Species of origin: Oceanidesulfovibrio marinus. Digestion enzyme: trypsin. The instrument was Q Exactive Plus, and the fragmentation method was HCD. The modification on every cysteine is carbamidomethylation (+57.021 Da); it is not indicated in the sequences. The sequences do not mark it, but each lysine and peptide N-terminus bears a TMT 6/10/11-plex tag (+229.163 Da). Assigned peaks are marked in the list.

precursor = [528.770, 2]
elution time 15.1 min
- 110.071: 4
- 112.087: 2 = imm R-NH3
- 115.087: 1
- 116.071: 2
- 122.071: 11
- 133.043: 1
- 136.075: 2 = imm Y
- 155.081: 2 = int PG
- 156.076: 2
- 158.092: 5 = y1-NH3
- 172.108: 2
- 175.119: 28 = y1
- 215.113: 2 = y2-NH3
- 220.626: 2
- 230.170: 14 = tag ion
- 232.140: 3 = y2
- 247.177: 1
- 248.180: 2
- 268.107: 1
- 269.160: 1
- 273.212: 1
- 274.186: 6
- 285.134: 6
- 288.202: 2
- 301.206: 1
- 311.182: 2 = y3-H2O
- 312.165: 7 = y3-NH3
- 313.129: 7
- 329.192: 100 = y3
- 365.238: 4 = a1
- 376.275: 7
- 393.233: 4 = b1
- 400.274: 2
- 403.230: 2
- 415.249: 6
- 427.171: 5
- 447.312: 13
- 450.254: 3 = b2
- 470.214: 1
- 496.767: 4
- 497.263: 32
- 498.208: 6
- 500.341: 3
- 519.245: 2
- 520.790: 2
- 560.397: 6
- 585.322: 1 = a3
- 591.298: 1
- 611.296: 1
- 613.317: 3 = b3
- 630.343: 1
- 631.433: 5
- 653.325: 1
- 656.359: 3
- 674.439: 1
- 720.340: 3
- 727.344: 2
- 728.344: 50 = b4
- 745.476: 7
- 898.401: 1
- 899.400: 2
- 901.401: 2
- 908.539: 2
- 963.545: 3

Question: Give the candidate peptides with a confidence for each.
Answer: YGYDPGR 0.98

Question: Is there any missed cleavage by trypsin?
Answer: It has none.